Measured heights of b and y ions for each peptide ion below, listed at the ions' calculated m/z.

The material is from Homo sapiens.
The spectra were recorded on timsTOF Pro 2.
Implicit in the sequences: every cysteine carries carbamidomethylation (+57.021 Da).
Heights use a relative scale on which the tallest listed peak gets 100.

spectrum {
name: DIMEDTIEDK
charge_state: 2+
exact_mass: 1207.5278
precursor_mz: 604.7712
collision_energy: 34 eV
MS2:
262.140	32 = y2
391.182	31 = y3
605.314	39 = y5
705.276	45 = b6
720.341	55 = y6
849.384	100 = y7
980.424	48 = y8
}

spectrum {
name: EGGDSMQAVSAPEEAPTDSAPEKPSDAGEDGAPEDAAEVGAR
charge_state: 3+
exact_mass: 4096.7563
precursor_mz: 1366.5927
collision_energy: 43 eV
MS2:
705.251	57 = b7
875.356	50 = b9
1033.426	30 = b11
1459.601	100 = b15
1514.672	20 = y16
1655.694	77 = b34 2+
}

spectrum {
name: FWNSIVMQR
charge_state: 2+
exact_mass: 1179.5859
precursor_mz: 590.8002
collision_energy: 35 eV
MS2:
334.155	72 = b2
434.218	100 = y3
448.198	64 = b3
533.286	53 = y4
646.370	75 = y5
733.403	45 = y6
847.445	93 = y7
}

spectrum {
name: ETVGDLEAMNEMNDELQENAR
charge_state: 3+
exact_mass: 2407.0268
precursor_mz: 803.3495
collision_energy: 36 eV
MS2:
231.098	51 = b2
360.199	21 = y3
365.696	97 = y6 2+
489.242	56 = y4
610.272	79 = y10 2+
615.298	56 = b6
617.300	42 = y5
730.384	61 = y6
744.341	49 = b7
797.335	63 = y13 2+
815.378	55 = b8
859.427	100 = y7
946.419	53 = b9
1060.462	31 = b10
1088.497	19 = y9
1089.475	54 = y19 2+
1139.999	67 = y20 2+
1189.504	66 = b11
}

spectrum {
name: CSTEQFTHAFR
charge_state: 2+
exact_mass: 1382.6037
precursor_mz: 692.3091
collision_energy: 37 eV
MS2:
248.070	54 = b2
322.187	48 = y2
349.118	74 = b3
393.224	100 = y3
478.160	50 = b4
530.283	61 = y4
606.219	41 = b5
631.331	22 = y5
778.399	91 = y6
906.458	65 = y7
991.394	46 = b8
1035.501	90 = y8
1136.548	38 = y9
1209.499	32 = b10
}

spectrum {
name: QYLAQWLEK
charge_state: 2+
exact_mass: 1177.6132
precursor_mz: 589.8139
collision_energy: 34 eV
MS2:
276.155	66 = y2
476.250	38 = b4
575.319	74 = y4
703.377	100 = y5
774.414	99 = y6
887.499	6 = y7
1050.562	35 = y8
}

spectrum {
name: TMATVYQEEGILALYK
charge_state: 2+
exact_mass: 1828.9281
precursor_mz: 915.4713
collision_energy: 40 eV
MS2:
304.133	68 = b3
310.176	61 = y2
405.180	100 = b4
423.260	89 = y3
494.297	41 = y4
504.249	52 = b5
607.381	66 = y5
720.465	70 = y6
777.487	93 = y7
906.529	46 = y8
1035.572	58 = y9
1110.477	59 = b10
1326.694	58 = y11
1407.682	58 = b13
1425.762	56 = y12
1597.847	32 = y14
}

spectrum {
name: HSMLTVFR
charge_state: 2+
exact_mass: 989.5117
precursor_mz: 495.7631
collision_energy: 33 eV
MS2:
356.139	32 = b3
421.256	35 = y3
522.303	43 = y4
635.388	61 = y5
669.339	46 = b6
766.428	74 = y6
853.460	100 = y7
}

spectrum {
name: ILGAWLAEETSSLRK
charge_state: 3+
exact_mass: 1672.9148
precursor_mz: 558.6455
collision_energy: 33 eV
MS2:
355.234	64 = b4
510.770	92 = y9 2+
541.313	63 = b5
590.362	40 = y5
660.351	78 = y11 2+
691.410	58 = y6
725.434	83 = b7
820.452	85 = y7
949.495	50 = y8
1020.532	100 = y9
1133.616	44 = y10
1319.695	23 = y11
}

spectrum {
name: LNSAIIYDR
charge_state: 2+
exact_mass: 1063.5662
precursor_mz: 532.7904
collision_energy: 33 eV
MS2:
228.134	20 = b2
386.203	46 = b4
453.209	22 = y3
566.293	100 = y4
679.377	50 = y5
750.414	23 = y6
837.446	60 = y7
951.489	34 = y8
}

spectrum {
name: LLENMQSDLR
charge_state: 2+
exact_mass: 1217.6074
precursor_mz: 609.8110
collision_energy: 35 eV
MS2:
288.203	51 = y2
403.230	49 = y3
470.261	90 = b4
490.262	52 = y4
601.301	40 = b5
618.321	100 = y5
749.361	41 = y6
816.392	7 = b7
863.404	24 = y7
931.419	44 = b8
992.447	77 = y8
1105.531	82 = y9
}

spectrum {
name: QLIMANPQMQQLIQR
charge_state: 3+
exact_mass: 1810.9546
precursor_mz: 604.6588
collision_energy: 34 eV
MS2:
242.150	63 = b2
303.178	55 = y2
355.234	59 = b3
416.262	56 = y3
486.274	55 = b4
529.346	96 = y4
557.312	51 = b5
571.311	46 = y9 2+
628.332	42 = y10 2+
657.404	86 = y5
671.354	71 = b6
768.407	32 = b7
785.463	63 = y6
896.466	17 = b8
916.503	100 = y7
1027.506	49 = b9
1044.562	36 = y8
1141.615	40 = y9
1155.565	18 = b10
}

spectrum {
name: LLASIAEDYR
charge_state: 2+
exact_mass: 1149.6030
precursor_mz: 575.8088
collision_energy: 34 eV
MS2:
338.182	59 = y2
385.245	21 = b4
453.209	41 = y3
582.252	36 = y4
653.289	75 = y5
766.373	60 = y6
853.405	40 = y7
924.442	100 = y8
1037.526	31 = y9
}

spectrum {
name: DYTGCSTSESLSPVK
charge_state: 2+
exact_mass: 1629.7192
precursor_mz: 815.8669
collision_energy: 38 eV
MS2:
279.098	64 = b2
343.234	93 = y3
380.145	73 = b3
430.266	87 = y4
437.167	77 = b4
543.350	50 = y5
597.197	54 = b5
630.382	59 = y6
684.229	62 = b6
759.425	52 = y7
785.277	39 = b7
846.457	60 = y8
947.504	100 = y9
1034.536	50 = y10
1194.567	18 = y11
1251.589	19 = y12
1288.500	56 = b12
}